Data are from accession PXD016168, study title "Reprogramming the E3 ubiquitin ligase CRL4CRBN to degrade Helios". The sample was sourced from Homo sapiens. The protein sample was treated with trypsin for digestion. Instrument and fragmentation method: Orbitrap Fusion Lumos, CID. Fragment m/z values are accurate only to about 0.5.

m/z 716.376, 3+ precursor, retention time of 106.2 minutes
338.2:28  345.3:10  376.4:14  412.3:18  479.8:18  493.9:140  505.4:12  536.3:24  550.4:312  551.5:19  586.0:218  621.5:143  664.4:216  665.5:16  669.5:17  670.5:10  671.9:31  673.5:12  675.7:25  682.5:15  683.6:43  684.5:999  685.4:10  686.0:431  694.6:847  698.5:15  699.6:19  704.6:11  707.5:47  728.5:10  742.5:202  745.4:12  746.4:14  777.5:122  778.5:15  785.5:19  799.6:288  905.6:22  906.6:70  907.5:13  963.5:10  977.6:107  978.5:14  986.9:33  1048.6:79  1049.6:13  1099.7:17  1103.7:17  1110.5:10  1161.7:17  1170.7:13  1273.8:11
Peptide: [+229.1629]-HLATGNYLAAELNPDYR 99%
Theoretical neutral mass: 2146.1010 Da | Protein: Inositol 1,4,5-trisphosphate-gated calcium channel ITPR2 (ITPR2, Q14571) | Position in protein: 307-323 | Protein's organism: Homo sapiens | Neutral mass: 2146.106 Da
Assigned peaks: y2 (338.2), b7^2 (493.9), y4 (550.4), b9^2 (586.0), b10^2 (621.5), y5 (664.4), y5 isotope (665.5), b11^2 (686.0), b12^2 (742.5), y6 (777.5), y6 isotope (778.5), b15^2 (905.6), y7 (906.6), y7 isotope (907.5), y8 (977.6), y8 isotope (978.5), y9 (1048.6), y9 isotope (1049.6), b8 (1099.7), y10 (1161.7), b9 (1170.7)